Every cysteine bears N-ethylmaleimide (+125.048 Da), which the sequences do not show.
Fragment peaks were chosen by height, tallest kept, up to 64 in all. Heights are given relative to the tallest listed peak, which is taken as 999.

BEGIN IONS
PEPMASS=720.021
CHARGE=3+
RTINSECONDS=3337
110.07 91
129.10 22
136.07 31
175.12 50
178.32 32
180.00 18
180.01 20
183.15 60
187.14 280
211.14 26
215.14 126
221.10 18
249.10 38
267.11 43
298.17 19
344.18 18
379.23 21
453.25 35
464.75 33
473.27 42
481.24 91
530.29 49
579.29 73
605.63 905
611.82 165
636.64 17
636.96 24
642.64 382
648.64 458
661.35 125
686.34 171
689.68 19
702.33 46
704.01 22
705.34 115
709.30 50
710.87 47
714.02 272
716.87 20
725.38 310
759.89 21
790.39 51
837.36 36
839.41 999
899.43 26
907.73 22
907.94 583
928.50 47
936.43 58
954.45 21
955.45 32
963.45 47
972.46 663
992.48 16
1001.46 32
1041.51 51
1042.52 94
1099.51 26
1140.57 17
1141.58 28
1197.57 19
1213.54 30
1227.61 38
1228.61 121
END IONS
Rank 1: TLEHCQVYNPLRPYGSR
Conf.: 0.99
Modifications: only the fixed ones | Share of listed intensity explained: 82% | Backbone bonds with an ion: 11 of 16 | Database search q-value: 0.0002 | Measured neutral mass: 2157.041 Da | Order not shown by the fragments: P10-R12, P13-S16
Matched peaks: y1 at 175.12; y5 at 579.29; y8++ at 473.27; y9++ at 530.29; y10++ at 611.82; y11++ at 661.35; y12++ at 725.38; y13++ at 839.41; y14++ at 907.94; y14+++ at 605.63; y15++ at 972.46; y15+++ at 648.64; y16+++ at 686.34; b2 at 215.14; b3 at 344.18; b4 at 481.24; b5 at 709.30; b6 at 837.36; b7 at 936.43; b9 at 1213.54; b12++ at 790.39; b16++ at 992.48; y8-NH3 at 928.50; y8-NH3++ at 464.75; y12-NH3++ at 716.87; y14-NH3++ at 899.43; y15-H2O++ at 963.45; a2 at 187.14; a4 at 453.25; precursor-H2O+++ at 714.02; PL-CO internal at 183.15; PL internal at 211.14; EH-H2O internal at 249.10; EH internal at 267.11; imm(H) at 110.07; imm(Y) at 136.07

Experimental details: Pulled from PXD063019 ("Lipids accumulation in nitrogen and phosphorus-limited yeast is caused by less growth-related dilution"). Species in the dataset: Yarrowia lipolytica and Rhodotorula toruloides. Sample conditions: strain: IFO0880; material: cells; method: label-free data-dependent acquisition, Orbitrap Fusion Lumos. Cleaved with trypsin. MS/MS fragmentation: HCD.